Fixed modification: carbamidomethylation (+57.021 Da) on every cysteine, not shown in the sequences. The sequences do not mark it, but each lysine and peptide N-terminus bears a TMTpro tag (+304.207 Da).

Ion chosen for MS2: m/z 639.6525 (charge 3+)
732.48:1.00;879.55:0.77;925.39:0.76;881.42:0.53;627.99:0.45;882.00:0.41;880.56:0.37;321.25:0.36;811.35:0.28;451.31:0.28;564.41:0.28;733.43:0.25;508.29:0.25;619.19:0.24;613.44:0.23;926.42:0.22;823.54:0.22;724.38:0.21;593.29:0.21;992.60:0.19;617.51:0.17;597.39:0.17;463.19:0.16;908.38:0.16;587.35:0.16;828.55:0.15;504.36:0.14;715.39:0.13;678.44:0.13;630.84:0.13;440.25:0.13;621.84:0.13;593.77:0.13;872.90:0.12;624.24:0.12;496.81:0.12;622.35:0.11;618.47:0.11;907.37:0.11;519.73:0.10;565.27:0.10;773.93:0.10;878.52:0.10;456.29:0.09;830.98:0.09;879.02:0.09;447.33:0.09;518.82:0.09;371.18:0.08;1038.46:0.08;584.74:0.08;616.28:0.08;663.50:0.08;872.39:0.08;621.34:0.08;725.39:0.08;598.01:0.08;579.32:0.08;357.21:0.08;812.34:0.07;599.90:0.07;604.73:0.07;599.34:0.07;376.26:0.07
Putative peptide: AAGLDFINSSEHNTH (confident)
PTMs: only the fixed ones | Calculated monoisotopic mass: 1915.9349 Da | Error: +0.4 ppm | Share of listed intensity explained: 56% | Bonds covered: 13 of 14 | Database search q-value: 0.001 | Residues the ladder does not order: S10-E11
Labelled peaks: y3 (371.18), b1 (376.26), b2 (447.33), y8^2 (463.19), b7^2 (496.81), b3 (504.36), y4 (508.29), y9^2 (519.73), y10^2 (593.29), b9^2 (597.39), b4-18 (599.34), b4 (617.51), y6 (724.38), y6 M+1 (725.39), b5 (732.48), b5 M+1 (733.43), b12^2 (773.93), y7 (811.35), y7 M+1 (812.34), b13^2 (830.98), b14-18^2 (872.39), b6 (879.55), b6 M+1 (880.56), b14^2 (881.42), y8-17 (908.38), y8 (925.39), y8 M+1 (926.42), b7 (992.60), y9 (1038.46)

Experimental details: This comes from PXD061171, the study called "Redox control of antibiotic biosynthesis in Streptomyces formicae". Sample organism: Streptomyces formicae. Digestion enzyme: trypsin. Spectra were acquired by CID fragmentation; the instrument was Orbitrap Eclipse. MS2 resolution: low (0.5 m/z tolerance).